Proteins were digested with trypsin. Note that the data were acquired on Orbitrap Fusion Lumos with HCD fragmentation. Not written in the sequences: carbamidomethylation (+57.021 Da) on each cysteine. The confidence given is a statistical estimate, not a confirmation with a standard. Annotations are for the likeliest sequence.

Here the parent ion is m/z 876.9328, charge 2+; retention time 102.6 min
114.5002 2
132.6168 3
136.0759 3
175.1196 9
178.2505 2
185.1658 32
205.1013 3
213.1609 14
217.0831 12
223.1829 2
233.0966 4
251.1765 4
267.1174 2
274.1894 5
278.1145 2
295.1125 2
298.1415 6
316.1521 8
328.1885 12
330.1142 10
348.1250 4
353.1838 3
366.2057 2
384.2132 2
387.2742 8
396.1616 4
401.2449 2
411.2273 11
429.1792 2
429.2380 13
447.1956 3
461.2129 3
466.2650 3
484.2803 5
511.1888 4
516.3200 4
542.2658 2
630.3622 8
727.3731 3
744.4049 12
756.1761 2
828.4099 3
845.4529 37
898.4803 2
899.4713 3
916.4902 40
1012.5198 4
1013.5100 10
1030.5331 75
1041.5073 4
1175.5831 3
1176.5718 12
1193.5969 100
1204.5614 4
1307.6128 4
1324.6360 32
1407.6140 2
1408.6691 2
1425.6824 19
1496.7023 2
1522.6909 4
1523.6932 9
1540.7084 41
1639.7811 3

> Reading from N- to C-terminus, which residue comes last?
R (arginine).

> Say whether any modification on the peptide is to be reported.
Nope.

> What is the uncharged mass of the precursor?
The expression (m/z − 1.00728) × 2 evaluates to 1751.851 Da.

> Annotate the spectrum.
175.1196 y1 +R, 274.1894 y2 +V, 387.2742 y3 +L, 516.3200 y4 +E, 630.3622 y5 +N, 744.4049 y6 +N, 845.4529 y7 +T, 916.4902 y8 +A, 1030.5331 y9 +N, 1193.5969 y10 +Y, 1324.6360 y11 +M, 1425.6824 y12 +T, 1540.7084 y13 +D, 1639.7811 y14 +V, 213.1609 b2 +IV, 328.1885 b3 +D, 429.2380 b4 +T, 727.3731 y6-NH3, 898.4803 y8-H2O, 899.4713 y8-NH3, 1012.5198 y9-H2O, 1013.5100 y9-NH3, 1175.5831 y10-H2O, 1176.5718 y10-NH3, 1307.6128 y11-NH3, 1408.6691 y12-NH3, 1522.6909 y13-H2O, 1523.6932 y13-NH3, 411.2273 b4-H2O, 542.2658 b5-H2O, 185.1658 a2, 401.2449 a4, 205.1013 internal TM-CO, 217.0831 internal DT, 233.0966 internal TM, 267.1174 internal MY-CO, 278.1145 internal YN, 295.1125 internal MY, 298.1415 internal VDT-H2O, 316.1521 internal VDT, 330.1142 internal DTM-H2O, 348.1250 internal DTM, 396.1616 internal TMY, 447.1956 internal VDTM, 511.1888 internal DTMY, 136.0759 Imm-Y

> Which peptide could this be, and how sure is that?
IVDTMYNATNNELVR
P(correct): 99%

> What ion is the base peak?
Peak at m/z 1193.5969, assigned y10: the last 10 residues (YNATNNELVR), charge 1+.